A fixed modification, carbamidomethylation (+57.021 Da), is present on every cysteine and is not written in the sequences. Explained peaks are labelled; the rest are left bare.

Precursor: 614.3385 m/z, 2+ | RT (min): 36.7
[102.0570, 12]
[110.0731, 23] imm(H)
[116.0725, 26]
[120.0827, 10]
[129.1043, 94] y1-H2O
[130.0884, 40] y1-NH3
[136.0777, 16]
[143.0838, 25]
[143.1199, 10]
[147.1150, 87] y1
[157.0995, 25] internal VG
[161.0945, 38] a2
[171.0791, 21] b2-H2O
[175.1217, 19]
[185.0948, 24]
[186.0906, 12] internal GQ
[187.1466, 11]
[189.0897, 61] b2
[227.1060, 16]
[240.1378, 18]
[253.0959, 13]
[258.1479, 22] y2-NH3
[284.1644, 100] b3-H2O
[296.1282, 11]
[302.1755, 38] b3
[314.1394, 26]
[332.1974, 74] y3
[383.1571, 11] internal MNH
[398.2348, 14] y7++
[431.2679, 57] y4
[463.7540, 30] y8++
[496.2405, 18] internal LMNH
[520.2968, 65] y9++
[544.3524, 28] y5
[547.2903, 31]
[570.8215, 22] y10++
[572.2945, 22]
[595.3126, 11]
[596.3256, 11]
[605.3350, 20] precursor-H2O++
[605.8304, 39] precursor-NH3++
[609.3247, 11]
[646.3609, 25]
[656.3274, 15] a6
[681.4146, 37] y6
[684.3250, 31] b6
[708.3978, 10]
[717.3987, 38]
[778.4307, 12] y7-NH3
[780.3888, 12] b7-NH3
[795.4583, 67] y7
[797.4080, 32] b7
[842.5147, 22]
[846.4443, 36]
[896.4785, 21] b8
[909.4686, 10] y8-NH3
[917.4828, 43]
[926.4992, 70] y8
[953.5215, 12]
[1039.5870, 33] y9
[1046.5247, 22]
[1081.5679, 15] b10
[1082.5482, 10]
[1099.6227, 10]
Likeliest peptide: STLMNHIVGQK (0.99)
Modifications: none; Chemical formula: C52H90N16O16S; Theoretical neutral mass: 1226.6441 Da; Error: +14.9 ppm; Matched intensity: 70%; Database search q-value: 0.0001; Protein match: GTPase Era (era, A0A2X0PX26); Taxon: Brochothrix thermosphacta; Measured neutral mass: 1226.662 Da; Stretches of unproven order: G9-Q10

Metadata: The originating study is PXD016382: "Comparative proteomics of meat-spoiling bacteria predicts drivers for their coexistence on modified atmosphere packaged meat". Sample conditions: material: bacterial cells; medium: meat simulation medium; time: exponential growth phase. The peptides result from digestion with trypsin. Precursors were fragmented using HCD; instrument: Q Exactive HF-X.